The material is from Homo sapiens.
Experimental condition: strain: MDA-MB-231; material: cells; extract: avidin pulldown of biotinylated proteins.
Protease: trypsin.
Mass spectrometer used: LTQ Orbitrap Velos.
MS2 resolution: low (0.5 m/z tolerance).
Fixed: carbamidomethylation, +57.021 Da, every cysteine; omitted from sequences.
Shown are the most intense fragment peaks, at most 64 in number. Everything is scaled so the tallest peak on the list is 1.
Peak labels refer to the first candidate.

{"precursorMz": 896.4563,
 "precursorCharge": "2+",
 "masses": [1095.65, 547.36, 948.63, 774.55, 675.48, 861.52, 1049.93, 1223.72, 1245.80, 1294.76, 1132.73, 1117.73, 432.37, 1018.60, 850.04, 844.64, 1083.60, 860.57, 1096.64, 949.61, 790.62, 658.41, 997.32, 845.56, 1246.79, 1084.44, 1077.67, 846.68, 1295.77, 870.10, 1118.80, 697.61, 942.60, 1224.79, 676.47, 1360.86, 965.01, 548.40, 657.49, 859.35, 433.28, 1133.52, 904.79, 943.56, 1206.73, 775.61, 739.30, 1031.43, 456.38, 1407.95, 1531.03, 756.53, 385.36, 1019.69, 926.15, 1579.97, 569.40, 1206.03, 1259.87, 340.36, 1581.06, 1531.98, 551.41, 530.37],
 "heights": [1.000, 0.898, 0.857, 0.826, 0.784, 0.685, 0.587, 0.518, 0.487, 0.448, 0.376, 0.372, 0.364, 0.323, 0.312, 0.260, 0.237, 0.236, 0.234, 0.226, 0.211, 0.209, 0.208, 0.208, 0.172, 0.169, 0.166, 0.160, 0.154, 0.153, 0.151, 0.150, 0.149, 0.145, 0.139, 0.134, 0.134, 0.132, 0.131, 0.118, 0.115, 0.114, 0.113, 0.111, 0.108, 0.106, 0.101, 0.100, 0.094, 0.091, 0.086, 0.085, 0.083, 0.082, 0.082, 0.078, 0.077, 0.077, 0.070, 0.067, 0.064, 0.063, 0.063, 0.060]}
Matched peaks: no ion series assigned
Candidate sequences: no confident match
Precursor neutral mass: 1790.898 Da